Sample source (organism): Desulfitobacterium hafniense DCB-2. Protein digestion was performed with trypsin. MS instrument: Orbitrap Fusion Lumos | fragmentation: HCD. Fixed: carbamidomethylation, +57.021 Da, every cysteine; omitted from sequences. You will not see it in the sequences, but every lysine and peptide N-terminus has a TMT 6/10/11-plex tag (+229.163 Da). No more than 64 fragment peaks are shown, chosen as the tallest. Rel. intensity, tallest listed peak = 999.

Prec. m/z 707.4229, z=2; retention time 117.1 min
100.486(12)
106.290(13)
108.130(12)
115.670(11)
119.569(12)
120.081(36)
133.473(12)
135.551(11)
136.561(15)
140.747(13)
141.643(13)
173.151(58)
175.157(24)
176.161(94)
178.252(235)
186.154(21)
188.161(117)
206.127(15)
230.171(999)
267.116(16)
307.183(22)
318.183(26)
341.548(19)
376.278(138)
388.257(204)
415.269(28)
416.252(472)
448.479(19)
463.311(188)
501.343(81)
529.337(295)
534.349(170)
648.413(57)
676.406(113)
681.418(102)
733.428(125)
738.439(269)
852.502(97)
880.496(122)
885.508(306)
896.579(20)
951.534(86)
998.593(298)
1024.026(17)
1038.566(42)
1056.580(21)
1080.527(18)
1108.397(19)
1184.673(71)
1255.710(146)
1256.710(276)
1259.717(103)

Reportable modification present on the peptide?
No reportable modification.

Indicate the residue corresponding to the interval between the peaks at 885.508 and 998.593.
The spacing comes out at 113.085. That corresponds to leucine or isoleucine (L/I), residue mass 113.084.

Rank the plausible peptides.
1. WLFGFASK: almost certain

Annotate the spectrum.
120.081 (F immonium); 230.171 (intact tag); 318.183 (int(LFG)); 376.278 (y(1)); 388.257 (a(1)); 416.252 (b(1)); 463.311 (y(2)); 501.343 (a(2)); 529.337 (b(2)); 534.349 (y(3)); 648.413 (a(3)); 676.406 (b(3)); 681.418 (y(4)); 733.428 (b(4)); 738.439 (y(5)); 852.502 (a(5)); 880.496 (b(5)); 885.508 (y(6)); 951.534 (b(6)); 998.593 (y(7)); 1038.566 (b(7))

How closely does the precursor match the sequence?
The calculated value is m/z 707.4184, and the resulting error is +6.4 ppm.

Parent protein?
Polyamine aminopropyltransferase (speE, B8FZG7), residues 230 to 237.

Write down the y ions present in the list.
y1, y2, y3, y4, y5, y6 and y7.